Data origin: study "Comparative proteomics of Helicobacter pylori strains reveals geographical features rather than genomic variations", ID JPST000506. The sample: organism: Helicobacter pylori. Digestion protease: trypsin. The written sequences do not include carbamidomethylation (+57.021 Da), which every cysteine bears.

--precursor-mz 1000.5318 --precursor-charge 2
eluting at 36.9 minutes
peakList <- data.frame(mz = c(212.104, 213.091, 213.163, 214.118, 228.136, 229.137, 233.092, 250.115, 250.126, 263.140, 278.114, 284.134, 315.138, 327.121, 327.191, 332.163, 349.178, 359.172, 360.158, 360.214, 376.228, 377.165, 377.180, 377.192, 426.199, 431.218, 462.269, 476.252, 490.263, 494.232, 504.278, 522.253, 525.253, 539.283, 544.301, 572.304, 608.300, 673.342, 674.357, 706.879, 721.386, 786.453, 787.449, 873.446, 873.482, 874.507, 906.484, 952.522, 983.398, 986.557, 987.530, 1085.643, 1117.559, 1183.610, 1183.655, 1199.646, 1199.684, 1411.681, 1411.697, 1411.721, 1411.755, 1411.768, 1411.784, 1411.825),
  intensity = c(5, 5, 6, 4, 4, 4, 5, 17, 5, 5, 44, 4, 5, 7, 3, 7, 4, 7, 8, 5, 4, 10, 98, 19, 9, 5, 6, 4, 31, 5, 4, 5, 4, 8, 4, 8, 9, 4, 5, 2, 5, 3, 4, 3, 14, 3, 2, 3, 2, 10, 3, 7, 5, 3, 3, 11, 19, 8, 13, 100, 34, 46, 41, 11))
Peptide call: NYVLVPDNVISLLAENAR, 99%
PTMs: none | Molecular formula: C89H146N24O28 | Monoisotopic mass: 1999.0738 Da | Precursor error: -12.4 ppm | Matched intensity: 45% | Backbone bonds with an ion: 9 of 17 | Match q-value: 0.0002 | Organism: Helicobacter pylori | Order not shown by the fragments: N1-Y2, P6-D7, L12-R18
Fragment matches:
mz,ion
214.118,int(NV)
250.115,a2
263.140,int(YV)
278.114,b2
359.172,b3-H2O
360.158,b3-NH3
377.180,b3
426.199,int(VPDN)
462.269,a4
490.263,b4
539.283,int(PDNVI)
572.304,b5-NH3
786.453,y7
873.482,y8
986.557,y9
1085.643,y10
1199.684,y11
1411.755,y13